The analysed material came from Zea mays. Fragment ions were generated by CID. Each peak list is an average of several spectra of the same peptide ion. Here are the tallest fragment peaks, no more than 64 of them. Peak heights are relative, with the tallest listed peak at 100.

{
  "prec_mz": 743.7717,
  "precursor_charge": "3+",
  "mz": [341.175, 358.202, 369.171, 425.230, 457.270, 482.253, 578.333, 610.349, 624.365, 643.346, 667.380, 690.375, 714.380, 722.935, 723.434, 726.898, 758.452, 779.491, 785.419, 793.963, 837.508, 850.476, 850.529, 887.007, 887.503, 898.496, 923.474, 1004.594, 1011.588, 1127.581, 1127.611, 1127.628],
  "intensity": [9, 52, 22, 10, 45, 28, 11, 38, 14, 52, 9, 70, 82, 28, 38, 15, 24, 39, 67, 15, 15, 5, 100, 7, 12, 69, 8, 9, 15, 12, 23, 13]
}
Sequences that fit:
1. ILKPDIVAPGVDILAAWVPNK | almost certain, 99%
PTMs: none; Formula: C106H173N25O27; Share of listed intensity explained: 83%
What each peak is: 358.202 = y3; 457.270 = y4; 643.346 = y5; 714.380 = y6; 785.419 = y7; 898.496 = y8; 1011.588 = y9; 690.375 = y13++; 779.491 = b7; 850.529 = b8; 1004.594 = b10; 722.935 = b14++; 758.452 = b15++; 793.963 = b16++; 887.007 = b17++; 341.175 = y3-NH3; 369.171 = int. PGVD; 425.230 = int. PDIV; 482.253 = int. PGVDI; 723.434 = b14++ M+1; 887.503 = b17++ M+1